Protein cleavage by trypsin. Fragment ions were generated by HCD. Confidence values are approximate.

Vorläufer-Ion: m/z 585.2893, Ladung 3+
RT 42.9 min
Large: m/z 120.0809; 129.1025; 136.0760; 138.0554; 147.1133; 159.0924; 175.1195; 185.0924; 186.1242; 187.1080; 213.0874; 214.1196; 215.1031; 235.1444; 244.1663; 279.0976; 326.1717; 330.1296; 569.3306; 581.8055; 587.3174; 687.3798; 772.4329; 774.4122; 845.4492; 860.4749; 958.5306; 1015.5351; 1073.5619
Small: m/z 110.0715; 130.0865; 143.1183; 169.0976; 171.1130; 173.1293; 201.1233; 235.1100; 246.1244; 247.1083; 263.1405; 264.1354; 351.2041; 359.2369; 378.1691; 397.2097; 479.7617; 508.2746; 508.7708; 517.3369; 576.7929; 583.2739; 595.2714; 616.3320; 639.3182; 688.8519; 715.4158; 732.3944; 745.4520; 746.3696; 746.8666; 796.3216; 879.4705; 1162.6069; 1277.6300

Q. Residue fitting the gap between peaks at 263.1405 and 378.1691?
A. Observed difference: 115.0286. Matching residue: aspartate (D). Residue mass: 115.0269.

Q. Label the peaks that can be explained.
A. 136.0760 (immonium Y) | 587.3174 (y5) | 120.0809 (immonium F) | 772.4329 (y7) | 235.1444 (a2) | 175.1195 (y1) | 1015.5351 (y9) | 159.0924 (immonium W) | 330.1296 (int. DVD) | 581.8055 (y10^2) | 1277.6300 (y11) | 639.3182 (y11^2) | 378.1691 (b3) | 746.8666 (y13^2 iso1) | 1162.6069 (y10) | 746.3696 (y13^2) | 479.7617 (y8^2) | 715.4158 (y6) | 263.1405 (b2) | 688.8519 (y12^2) | 508.2746 (y9^2)

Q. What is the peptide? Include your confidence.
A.
#1 VYDVDFGWGKPESVR	secure

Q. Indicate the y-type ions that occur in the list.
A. y1, y5, y6, y7, y8, y9, y10, y11, y12 and y13.